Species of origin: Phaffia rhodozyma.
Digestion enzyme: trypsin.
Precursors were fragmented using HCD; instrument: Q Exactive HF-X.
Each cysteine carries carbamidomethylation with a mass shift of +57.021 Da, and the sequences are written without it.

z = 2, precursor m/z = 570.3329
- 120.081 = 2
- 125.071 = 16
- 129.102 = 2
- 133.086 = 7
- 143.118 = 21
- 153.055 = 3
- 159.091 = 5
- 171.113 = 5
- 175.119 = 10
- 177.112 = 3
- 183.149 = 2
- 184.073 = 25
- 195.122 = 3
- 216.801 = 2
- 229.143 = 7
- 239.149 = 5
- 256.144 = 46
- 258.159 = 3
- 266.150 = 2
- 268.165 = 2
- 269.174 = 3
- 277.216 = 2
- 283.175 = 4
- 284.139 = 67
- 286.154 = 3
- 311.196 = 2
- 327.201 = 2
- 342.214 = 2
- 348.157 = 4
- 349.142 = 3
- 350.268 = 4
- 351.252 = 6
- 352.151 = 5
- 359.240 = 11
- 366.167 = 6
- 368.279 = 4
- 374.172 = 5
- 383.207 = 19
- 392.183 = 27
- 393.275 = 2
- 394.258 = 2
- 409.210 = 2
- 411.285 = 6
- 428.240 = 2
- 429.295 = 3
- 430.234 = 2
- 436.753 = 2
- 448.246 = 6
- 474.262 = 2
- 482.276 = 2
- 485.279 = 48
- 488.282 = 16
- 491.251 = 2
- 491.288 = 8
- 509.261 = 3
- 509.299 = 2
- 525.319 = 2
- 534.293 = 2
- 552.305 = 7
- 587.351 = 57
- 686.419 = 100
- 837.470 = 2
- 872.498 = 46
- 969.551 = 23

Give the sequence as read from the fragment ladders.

For the precursor at m/z 570.3329 in charge state 2+, the neutral mass is 1138.651 Da.

y series, reading in from the C-terminus, initial value water plus a proton (19.018):
y1 175.119: +156.101 = R
y3 359.240: +184.121 = a mass that would fit A + L/I
y4 488.282: +129.042 = E
y5 587.351: +99.069 = V
y6 686.419: +99.068 = V
y7 872.498: +186.079 = W
y8 969.551: +97.053 = P
Beyond the last y ion, up to the whole peptide (MH+): 170.11 = a mass that would fit A + V, or G + L/I

Here is the b series, read from the N-terminus and starting from a proton (1.007):
b2 171.113: +170.106 = a mass that would fit A + V, or G + L/I
b3 268.165: +97.052 = P

Together the steps give [170.106 Da]PWVVE[184.121 Da]R, with each open stretch written as its mass.

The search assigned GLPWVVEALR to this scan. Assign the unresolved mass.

170.106 = GL (calculated 170.106)
184.121 = AL (calculated 184.121)
The whole peptide comes to 1138.650 Da, against 1138.651 measured.

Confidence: 0.99
Peak labels:
686.42  y6
284.14  internal PW
587.35  y5
485.28  y8 2+
872.50  y7
256.14  internal PW-CO
969.55  y8
143.12  a2
383.21  internal PWV
488.28  y4
359.24  y3
175.12  y1
159.09  immonium W
171.11  b2
258.16  internal WV-CO
286.15  internal WV
482.28  internal PWVV
428.24  y7-NH3 2+
342.21  y3-NH3
268.17  b3
436.75  y7 2+